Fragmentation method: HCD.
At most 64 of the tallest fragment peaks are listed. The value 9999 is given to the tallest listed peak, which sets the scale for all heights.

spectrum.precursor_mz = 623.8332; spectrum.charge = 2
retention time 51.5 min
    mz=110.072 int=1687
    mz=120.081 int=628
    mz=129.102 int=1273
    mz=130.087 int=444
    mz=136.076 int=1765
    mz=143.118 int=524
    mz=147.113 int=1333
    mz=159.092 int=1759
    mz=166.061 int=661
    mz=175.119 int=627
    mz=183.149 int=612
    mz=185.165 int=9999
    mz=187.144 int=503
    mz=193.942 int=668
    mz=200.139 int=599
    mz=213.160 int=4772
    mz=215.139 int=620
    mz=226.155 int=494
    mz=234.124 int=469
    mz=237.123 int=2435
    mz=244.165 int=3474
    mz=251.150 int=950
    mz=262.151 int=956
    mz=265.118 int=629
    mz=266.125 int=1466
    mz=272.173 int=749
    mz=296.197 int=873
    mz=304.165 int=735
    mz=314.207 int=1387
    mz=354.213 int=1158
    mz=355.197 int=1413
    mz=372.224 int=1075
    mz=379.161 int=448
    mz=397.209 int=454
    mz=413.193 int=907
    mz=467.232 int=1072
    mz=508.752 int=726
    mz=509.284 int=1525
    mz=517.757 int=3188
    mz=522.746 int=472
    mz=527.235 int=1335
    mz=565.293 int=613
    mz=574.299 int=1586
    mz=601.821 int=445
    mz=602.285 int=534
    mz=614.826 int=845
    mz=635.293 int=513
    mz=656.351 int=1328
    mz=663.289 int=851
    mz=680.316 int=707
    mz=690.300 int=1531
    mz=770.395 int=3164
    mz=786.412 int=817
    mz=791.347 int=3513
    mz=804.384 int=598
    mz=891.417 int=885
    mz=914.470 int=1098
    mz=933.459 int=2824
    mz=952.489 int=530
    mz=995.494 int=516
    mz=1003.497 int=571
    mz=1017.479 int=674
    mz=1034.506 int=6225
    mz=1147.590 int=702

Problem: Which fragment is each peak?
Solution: 147.113 = y1 +K | 244.165 = y2 +P | 372.224 = y3 +Q | 509.284 = y4 +H | 656.351 = y5 +F | 770.395 = y6 +N | 933.459 = y7 +Y | 467.232 = y7^2+ | 1034.506 = y8 +T | 517.757 = y8^2+ | 1147.590 = y9 +L | 574.299 = y9^2+ | 213.160 = b2 +VL | 314.207 = b3 +T | 1003.497 = b8 | 129.102 = y1-18 | 130.087 = y1-17 | 226.155 = y2-18 | 354.213 = y3-18 | 355.197 = y3-17 | 1017.479 = y8-17 | 508.752 = y8-18^2+ | 565.293 = y9-18^2+ | 296.197 = b3-18 | 185.165 = a2 | 614.826 = precursor-18^2+ | 187.144 = LT-28 internal | 215.139 = LT internal | 237.123 = TY-28 internal | 265.118 = TY internal | 266.125 = HQ internal | 379.161 = TYN internal | 413.193 = FHQ internal | 527.235 = NFHQ internal | 110.072 = H immonium | 120.081 = F immonium | 136.076 = Y immonium

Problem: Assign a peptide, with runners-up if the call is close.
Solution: VLTYNFHQPK
Confidence: 99%